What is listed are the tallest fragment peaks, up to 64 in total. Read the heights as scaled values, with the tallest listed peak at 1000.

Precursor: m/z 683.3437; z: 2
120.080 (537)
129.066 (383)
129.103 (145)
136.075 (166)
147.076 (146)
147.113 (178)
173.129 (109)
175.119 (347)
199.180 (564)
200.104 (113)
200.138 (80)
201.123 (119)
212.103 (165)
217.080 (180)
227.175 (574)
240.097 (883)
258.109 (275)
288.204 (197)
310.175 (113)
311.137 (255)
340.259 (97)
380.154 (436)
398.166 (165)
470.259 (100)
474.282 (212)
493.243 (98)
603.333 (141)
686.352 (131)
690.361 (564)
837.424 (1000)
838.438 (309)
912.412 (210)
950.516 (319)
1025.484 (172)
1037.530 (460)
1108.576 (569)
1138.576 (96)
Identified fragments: {"y_1": 175.119, "y_2": 288.204, "y_3": 474.282, "y_4": 603.333, "y_5": 690.361, "y_6": 837.424, "y_7": 950.516, "y_8": 1037.530, "y_9": 1108.576, "b_2": 258.109, "b_2-H2O": 240.097, "b_3-H2O": 311.137, "b_4-H2O": 398.166, "internal SL-CO": 173.129, "internal QA": 200.104, "internal SL": 201.123, "internal SE": 217.080, "imm. F": 120.080}
Match: EQASLFSEWLR, high
PTMs: none
Elemental formula: C62H92N16O19
Theoretical neutral mass: 1364.6725 Da
Intensity explained: 61%
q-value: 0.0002
Order taken from the database: E1-Q2

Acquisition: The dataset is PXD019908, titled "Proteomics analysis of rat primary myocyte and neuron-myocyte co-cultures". Source species: Rattus norvegicus. Cell lysates run briefly into SDS-PAGE, in-gel reduction, alkylation and trypsin digestion; nanoLC on 50 cm C18 column with 2 h gradient, Q Exactive label-free DDA. Digested with trypsin. Recorded on Q Exactive.